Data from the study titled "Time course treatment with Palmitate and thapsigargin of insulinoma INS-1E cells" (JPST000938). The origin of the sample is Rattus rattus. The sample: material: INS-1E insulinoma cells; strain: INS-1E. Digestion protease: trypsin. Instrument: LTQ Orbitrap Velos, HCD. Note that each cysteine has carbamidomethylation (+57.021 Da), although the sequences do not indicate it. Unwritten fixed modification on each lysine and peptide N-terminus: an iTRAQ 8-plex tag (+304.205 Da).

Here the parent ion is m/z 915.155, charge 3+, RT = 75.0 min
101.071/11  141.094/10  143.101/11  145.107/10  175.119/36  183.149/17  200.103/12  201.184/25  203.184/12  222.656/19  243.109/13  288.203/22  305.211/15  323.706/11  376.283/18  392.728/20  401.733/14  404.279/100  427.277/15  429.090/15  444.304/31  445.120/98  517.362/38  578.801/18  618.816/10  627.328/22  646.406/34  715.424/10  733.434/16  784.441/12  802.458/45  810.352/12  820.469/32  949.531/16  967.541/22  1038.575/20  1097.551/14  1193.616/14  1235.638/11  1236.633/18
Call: VLESSFAQNPLPPEEELDRLR (very strong, 99%)
PTMs: only the fixed ones
Explained intensity: 67%
From protein: Zinc fingers and homeoboxes protein 3 (Zhx3, Q80Z36)
Protein positions: 619-639
Neutral mass: 2742.443 Da
Order not fixed by the main ion series: Q8-L11, P13-D18
Assigned peaks:
404.279,b1
802.458,b5-H2O
517.362,b2
175.119,y1
646.406,b3
820.469,b5
444.304,y3
967.541,b6
627.328,y10++
288.203,y2
1038.575,b7
222.656,y3++
1236.633,y10-NH3
578.801,y9++
376.283,a1
733.434,b4
949.531,b6-H2O
305.211,intact tag
427.277,y3-NH3
243.109,internal-QN
200.103,internal-AQ
101.071,imm. Q
1235.638,y10-H2O
618.816,y10-NH3++
715.424,b4-H2O